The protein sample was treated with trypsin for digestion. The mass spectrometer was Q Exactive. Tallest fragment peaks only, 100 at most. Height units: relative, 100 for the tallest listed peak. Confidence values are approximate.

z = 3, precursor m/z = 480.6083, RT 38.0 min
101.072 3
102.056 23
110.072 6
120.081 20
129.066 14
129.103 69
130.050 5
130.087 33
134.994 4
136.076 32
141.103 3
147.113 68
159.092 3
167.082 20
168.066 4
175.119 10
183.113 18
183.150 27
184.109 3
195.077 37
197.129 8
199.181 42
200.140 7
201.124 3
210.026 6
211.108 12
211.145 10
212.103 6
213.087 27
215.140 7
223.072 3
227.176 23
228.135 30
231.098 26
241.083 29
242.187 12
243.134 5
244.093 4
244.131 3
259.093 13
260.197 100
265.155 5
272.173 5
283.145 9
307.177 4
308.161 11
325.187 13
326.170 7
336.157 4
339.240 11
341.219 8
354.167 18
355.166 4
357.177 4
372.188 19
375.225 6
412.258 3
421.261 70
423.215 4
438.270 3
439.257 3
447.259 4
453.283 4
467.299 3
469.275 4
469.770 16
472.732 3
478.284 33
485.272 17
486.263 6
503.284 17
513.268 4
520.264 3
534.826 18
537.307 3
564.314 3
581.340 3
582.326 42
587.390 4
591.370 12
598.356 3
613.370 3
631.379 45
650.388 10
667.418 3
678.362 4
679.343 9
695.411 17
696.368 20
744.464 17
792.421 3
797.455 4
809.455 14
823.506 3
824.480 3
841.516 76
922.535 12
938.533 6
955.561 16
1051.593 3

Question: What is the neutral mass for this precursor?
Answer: 1438.803 Da, where the mass equals 3 times (m/z − 1.00728).

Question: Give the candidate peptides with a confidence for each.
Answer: EELLNPIKQDIK (confident, 99%)

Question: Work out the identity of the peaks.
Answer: 147.113 y1, 260.197 y2, 375.225 y3, 503.284 y4, 631.379 y5, 744.464 y6, 841.516 y7, 421.261 y7++, 955.561 y8, 478.284 y8++, 534.826 y9++, 591.370 y10++, 259.093 b2, 469.275 b8++, 129.103 y1-H2O, 130.087 y1-NH3, 242.187 y2-H2O, 485.272 y4-H2O, 486.263 y4-NH3, 613.370 y5-H2O, 823.506 y7-H2O, 412.258 y7-H2O++, 938.533 y8-NH3, 469.770 y8-NH3++, 241.083 b2-H2O, 354.167 b3-H2O, 792.421 b7-NH3, 102.056 a1, 231.098 a2, 183.150 int. PI-CO, 184.109 int. NP-CO, 199.181 int. LL-CO, 200.140 int. LN-CO, 211.145 int. PI, 212.103 int. NP, 215.140 int. EL-CO, 227.176 int. LL, 228.135 int. LN, 243.134 int. EL, 244.093 int. QD, 325.187 int. LNP, 339.240 int. PIK, 341.219 int. LLN, 357.177 int. QDI, 372.188 int. KQD, 438.270 int. LLNP, 453.283 int. NPIK, 467.299 int. PIKQ, 582.326 int. PIKQD, 695.411 int. PIKQDI, 101.072 Imm-Q